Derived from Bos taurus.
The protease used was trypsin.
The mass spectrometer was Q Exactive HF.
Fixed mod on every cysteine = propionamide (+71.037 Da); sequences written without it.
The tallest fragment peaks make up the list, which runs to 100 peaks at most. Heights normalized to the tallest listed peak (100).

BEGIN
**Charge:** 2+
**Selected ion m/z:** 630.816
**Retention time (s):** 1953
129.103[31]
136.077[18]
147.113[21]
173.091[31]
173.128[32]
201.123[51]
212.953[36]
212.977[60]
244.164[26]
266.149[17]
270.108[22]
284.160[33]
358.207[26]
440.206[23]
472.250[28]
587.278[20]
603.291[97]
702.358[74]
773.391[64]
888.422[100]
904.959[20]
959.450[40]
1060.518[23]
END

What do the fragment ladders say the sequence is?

Precursor (2+) at m/z 630.816: neutral mass 1259.617 Da.

The y ladder begins at 19.018 (water plus a proton) and is read from the C-terminus:
y1 147.113: +128.095 = K
y2 244.164: +97.051 = P
y3 358.207: +114.043 = N
y4 472.250: +114.043 = N
y5 603.291: +131.041 = M
y6 702.358: +99.067 = V
y7 773.391: +71.033 = A
y8 888.422: +115.031 = D
y9 959.450: +71.028 = A
Gap from the last y ion to MH+: 301.17 = an unread stretch

So far the sequence reads [301.17 Da]ADAVMNNPK, with masses in place of the unread parts.

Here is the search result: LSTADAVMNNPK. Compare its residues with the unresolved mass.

LST accounts for the 301.17 gap (calc. 301.164).
Peptide mass: 1259.618 Da (calculated).

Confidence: 99%
Ions assigned:
y1-H2O	129.103
y1	147.113
internal-TA	173.091
a2	173.128
b2	201.123
y2	244.164
b3-H2O	284.160
y3	358.207
y4	472.250
y5	603.291
y6	702.358
y7	773.391
y8	888.422
y9	959.450